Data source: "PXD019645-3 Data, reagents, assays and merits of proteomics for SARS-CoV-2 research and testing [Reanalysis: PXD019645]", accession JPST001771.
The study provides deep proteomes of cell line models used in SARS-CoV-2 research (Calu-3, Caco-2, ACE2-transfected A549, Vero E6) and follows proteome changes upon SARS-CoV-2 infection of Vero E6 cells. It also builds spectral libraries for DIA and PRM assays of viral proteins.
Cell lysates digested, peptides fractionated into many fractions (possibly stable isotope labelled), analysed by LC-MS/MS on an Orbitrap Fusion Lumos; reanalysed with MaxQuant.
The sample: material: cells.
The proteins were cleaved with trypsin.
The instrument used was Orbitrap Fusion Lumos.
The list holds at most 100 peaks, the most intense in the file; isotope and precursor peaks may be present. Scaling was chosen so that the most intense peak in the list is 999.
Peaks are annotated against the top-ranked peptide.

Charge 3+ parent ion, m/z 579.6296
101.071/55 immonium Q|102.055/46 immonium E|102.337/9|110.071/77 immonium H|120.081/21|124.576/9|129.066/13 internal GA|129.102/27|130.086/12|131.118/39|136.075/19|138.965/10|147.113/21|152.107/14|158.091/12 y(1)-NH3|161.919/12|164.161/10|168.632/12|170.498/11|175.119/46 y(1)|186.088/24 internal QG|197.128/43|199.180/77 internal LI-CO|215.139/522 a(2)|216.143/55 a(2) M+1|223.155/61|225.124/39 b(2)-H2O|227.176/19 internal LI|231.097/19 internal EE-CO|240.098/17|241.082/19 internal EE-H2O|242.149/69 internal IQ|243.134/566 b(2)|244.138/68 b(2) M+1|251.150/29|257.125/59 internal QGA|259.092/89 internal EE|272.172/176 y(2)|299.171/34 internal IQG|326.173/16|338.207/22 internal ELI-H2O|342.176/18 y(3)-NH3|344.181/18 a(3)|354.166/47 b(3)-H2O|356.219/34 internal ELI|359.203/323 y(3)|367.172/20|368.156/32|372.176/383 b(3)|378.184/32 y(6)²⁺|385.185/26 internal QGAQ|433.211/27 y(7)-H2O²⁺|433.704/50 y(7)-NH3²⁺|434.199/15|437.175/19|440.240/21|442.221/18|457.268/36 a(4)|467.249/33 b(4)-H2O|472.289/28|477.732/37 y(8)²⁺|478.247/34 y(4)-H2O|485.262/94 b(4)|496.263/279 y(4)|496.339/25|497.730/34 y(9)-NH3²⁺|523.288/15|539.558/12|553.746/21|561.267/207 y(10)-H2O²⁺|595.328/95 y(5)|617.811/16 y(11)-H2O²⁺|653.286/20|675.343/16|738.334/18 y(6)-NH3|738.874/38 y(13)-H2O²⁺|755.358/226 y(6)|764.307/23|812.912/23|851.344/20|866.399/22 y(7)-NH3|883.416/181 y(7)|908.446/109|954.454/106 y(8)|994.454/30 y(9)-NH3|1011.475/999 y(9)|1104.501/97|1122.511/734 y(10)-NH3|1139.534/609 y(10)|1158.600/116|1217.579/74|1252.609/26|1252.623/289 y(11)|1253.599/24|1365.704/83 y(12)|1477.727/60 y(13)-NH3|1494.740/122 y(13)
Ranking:
1. LEELIQGAQC[+57.0215]VHSPR, probability 99%
PTMs: carbamidomethylation on C10
Chemical formula: C73H121N23O24S
Mass error: -0.3 ppm
Share of listed intensity explained: 86%
Bonds covered: 13 of 14
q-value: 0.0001
Neutral mass: 1735.867 Da